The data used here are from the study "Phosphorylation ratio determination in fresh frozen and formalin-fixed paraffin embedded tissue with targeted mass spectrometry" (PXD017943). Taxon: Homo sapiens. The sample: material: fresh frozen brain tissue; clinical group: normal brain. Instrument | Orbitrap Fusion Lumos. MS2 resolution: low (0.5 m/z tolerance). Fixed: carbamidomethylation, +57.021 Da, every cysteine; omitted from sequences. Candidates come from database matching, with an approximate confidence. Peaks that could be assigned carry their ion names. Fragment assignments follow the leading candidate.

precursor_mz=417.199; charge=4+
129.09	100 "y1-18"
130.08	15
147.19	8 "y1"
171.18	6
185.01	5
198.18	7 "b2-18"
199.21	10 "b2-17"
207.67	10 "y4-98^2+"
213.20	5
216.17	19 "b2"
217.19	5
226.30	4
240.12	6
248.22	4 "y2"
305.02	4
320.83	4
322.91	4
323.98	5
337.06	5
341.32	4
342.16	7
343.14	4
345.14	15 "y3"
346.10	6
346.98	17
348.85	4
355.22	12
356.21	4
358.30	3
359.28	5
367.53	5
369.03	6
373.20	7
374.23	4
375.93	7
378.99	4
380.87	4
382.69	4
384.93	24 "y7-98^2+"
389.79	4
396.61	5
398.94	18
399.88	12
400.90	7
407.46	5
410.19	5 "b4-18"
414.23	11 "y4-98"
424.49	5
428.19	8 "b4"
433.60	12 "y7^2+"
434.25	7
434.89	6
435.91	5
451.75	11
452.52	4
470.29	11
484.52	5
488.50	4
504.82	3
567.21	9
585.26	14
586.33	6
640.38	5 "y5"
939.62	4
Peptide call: SKPDEKDPEKS(+79.97)PTK (99%)
Modifications: phosphorylation on S11; Elemental formula: C67H113N18O29P; Calculated mass: 1664.7658 Da; Backbone bonds with an ion: 7 of 13; Protein match: Probable E3 ubiquitin-protein ligase HECTD4 (HECTD4, Q9Y4D8); Residues: 3385-3398; Observed mass: 1664.767 Da; Order not shown by the fragments: S1-K2, P3-D4, E5-D7, P8-E9, K10-S11